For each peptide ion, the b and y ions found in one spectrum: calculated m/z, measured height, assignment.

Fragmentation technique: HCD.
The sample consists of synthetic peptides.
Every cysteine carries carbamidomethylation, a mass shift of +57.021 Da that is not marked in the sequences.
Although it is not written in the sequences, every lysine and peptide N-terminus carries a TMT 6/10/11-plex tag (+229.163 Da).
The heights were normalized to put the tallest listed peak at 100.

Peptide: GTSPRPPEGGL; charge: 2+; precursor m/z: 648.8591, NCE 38
132.102 (7) y1
189.123 (5) y2
246.145 (3) y3
287.192 (11) b1
364.716 (14) b5²⁺
388.239 (12) b2
413.243 (3) b6²⁺
472.240 (15) y5
475.271 (34) b3
526.290 (32) b8²⁺
554.801 (5) b9²⁺
569.293 (100) y6
583.312 (11) b10²⁺
725.394 (1) y7
728.425 (14) b5
822.447 (14) y8
909.479 (8) y9
1010.527 (7) y10

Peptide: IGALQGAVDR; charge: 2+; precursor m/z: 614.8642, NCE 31
175.119 (100) y1
290.146 (3) y2
343.254 (45) b1
400.276 (10) b2
460.251 (1) y4
471.313 (17) b3
517.273 (10) y5
584.397 (23) b4
645.331 (10) y6
712.456 (22) b5
758.416 (11) y7
769.477 (13) b6
829.453 (8) y8
840.514 (29) b7
886.474 (75) y9
939.582 (17) b8
1054.609 (76) b9

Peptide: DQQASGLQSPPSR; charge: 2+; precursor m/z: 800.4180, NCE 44
175.119 (46) y1
262.151 (4) y2
345.197 (100) b1
359.204 (12) y3
421.230 (7) y8²⁺
456.257 (71) y4
473.256 (42) b2
543.289 (16) y5
601.314 (43) b3
671.347 (5) y6
672.351 (22) b4
759.383 (16) b5
784.431 (3) y7
816.405 (37) b6
841.453 (7) y8
928.485 (8) y9
929.489 (17) b7
999.522 (7) y10
1057.548 (7) b8
1127.580 (5) y11
1144.580 (2) b9
1255.639 (11) y12

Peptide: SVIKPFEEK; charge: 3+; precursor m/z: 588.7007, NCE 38
317.202 (27) b1
376.276 (48) y1
416.271 (41) b2
443.810 (61) b4²⁺
505.318 (30) y2
529.355 (30) b3
565.871 (9) b6²⁺
618.374 (27) y6²⁺
630.392 (25) b7²⁺
634.361 (16) y3
674.916 (20) y7²⁺
694.913 (16) b8²⁺
724.450 (18) y8²⁺
781.429 (9) y4
878.482 (100) y5
886.613 (7) b4

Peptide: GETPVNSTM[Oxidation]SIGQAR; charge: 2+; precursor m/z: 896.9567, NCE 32
175.119 (33) y1
287.192 (17) b1
416.234 (75) b2
431.236 (17) y4
517.282 (100) b3
544.320 (8) y5
631.352 (8) y6
713.403 (25) b5
827.446 (25) b6
914.478 (8) b7
1015.526 (8) b8
1276.631 (17) y12

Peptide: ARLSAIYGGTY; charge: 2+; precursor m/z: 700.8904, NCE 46
182.081 (100) y1
283.129 (20) y2
301.207 (25) b1
364.734 (35) b5²⁺
421.276 (17) b6²⁺
457.308 (25) b2
502.808 (10) b7²⁺
531.319 (13) b8²⁺
559.830 (4) b9²⁺
570.393 (6) b3
657.424 (33) b4
728.462 (71) b5
841.546 (26) b6
1004.609 (4) b7
1061.630 (6) b8
1118.652 (4) b9

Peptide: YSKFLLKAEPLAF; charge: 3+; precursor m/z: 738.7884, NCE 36
166.086 (32) y1
237.123 (19) y2
393.234 (16) b1
419.265 (13) b3²⁺
447.260 (42) y4
480.266 (6) b2
492.800 (26) b4²⁺
549.342 (39) b5²⁺
605.884 (23) b6²⁺
784.513 (32) b7²⁺
820.031 (29) b8²⁺
868.050 (3) y11²⁺
884.552 (100) b9²⁺
911.566 (26) y12²⁺
933.079 (13) b10²⁺
984.592 (3) b4
989.621 (16) b11²⁺
1004.598 (6) y7
1025.139 (6) b12²⁺
1097.676 (3) b5
1117.682 (6) y8
1210.760 (6) b6
1230.766 (3) y9

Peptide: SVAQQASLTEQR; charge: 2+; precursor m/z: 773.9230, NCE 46
175.119 (61) y1
303.178 (58) y2
317.202 (100) b1
416.271 (61) b2
432.220 (6) y3
487.308 (66) b3
533.268 (7) y4
615.366 (45) b4
646.352 (5) y5
733.384 (5) y6
743.425 (23) b5
804.421 (5) y7
814.462 (11) b6
901.494 (8) b7
932.480 (3) y8
1060.538 (2) y9
1131.575 (4) y10
1230.644 (2) y11

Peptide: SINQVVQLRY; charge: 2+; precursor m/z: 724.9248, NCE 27
182.081 (3) y1
317.202 (36) b1
338.182 (10) y2
430.286 (24) b2
451.266 (7) y3
579.325 (16) y4
634.388 (100) b9²⁺
672.388 (49) b4
678.393 (22) y5
771.456 (72) b5
777.462 (20) y6
870.525 (72) b6
905.520 (22) y7
998.583 (43) b7
1019.563 (57) y8
1111.667 (18) b8
1132.647 (39) y9

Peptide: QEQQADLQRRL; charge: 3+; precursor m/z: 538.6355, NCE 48
132.102 (2) y1
222.656 (2) y3²⁺
286.685 (98) y4²⁺
288.203 (20) y2
343.227 (48) y5²⁺
358.229 (100) b1
400.741 (2) y6²⁺
487.271 (75) b2
564.318 (2) y9²⁺
615.330 (32) b3
628.839 (2) y10²⁺
663.852 (3) b9²⁺
685.447 (4) y5
743.389 (7) b4
814.426 (2) b5
929.453 (5) b6